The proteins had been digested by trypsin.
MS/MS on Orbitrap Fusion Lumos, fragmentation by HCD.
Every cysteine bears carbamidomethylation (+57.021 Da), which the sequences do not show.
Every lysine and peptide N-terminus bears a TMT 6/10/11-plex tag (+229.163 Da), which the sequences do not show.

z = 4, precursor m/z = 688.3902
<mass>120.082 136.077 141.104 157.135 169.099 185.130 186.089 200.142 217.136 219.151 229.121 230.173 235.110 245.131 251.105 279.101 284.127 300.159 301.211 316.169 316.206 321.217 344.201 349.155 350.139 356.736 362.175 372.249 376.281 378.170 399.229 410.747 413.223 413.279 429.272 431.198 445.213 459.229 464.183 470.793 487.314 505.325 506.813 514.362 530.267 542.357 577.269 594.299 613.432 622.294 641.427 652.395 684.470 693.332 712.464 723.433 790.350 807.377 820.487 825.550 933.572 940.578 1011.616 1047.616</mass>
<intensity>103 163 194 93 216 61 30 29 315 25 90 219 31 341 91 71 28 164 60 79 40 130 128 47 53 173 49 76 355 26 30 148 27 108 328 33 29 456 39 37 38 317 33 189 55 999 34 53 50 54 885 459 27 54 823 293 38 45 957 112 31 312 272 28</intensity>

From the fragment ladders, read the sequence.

The precursor, m/z 688.3902 with charge state 4+, has neutral mass 2749.532 Da.

y series, read from the C-terminus, beginning at water plus a proton (19.018):
y1 376.281: +357.263 = K(+229.16)
y2 505.325: +129.044 = E
y3 652.395: +147.070 = F
y4 723.433: +71.038 = A
y5 820.487: +97.054 = P
y6 933.572: +113.085 = L/I
y7 1047.616: +114.044 = N
Step from the last y ion to MH+: 1702.92 = a stretch that the mass alone does not identify

Series: b; read from: N-terminus; start: a proton (1.007):
b1 301.211: +300.204 = A with the terminal +229.16
b2 372.249: +71.038 = A
b3 429.272: +57.023 = G
b4 542.357: +113.085 = L/I
b5 641.427: +99.070 = V
b6 712.464: +71.037 = A
b7 825.550: +113.086 = L/I
b8 940.578: +115.028 = D
b9 1011.616: +71.038 = A

From b 1011.616, y 1047.616 and the neutral mass: 692.31 = a stretch that the mass alone does not identify

What the steps support is AAGLVALDA<692.31>NLPAFEK; they leave the rest open. L is written for L/I.

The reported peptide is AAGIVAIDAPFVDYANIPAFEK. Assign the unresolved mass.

The gap of 692.31 is PFVDYA, calculated 692.317.
Peptide mass: 2749.510 Da (calculated).

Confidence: 99%
Annotated peaks: y(1) (376.281), y(2) (505.325), y(3) (652.395), y(4) (723.433), y(5) (820.487), y(5)^2 (410.747), y(6) (933.572), y(7) (1047.616), b(1) (301.211), b(2) (372.249), b(3) (429.272), b(4) (542.357), b(5) (641.427), b(6) (712.464), b(7) (825.550), b(8) (940.578), b(9) (1011.616), y(2)-H2O (487.314), a(4) (514.362), a(5) (613.432), a(6) (684.470), AP-CO internal (141.104), AI-CO internal (157.135), AP internal (169.099), AI internal (185.130), AN internal (186.089), PF-CO internal (217.136), ID internal (229.121), YA internal (235.110), PF internal (245.131), DY-CO internal (251.105), DY internal (279.101), DAP internal (284.127), AID internal (300.159), APF internal (316.169), PFV internal (344.201), YAN internal (349.155), DYA internal (350.139), FVD internal (362.175), VDY internal (378.170), VAID internal (399.229), DAPF internal (431.198), PAFE internal (445.213), PFVD internal (459.229), DYAN internal (464.183), PFVDY internal (622.294), PFVDYA internal (693.332), imm. F (120.082), imm. Y (136.077), whole tag (230.173)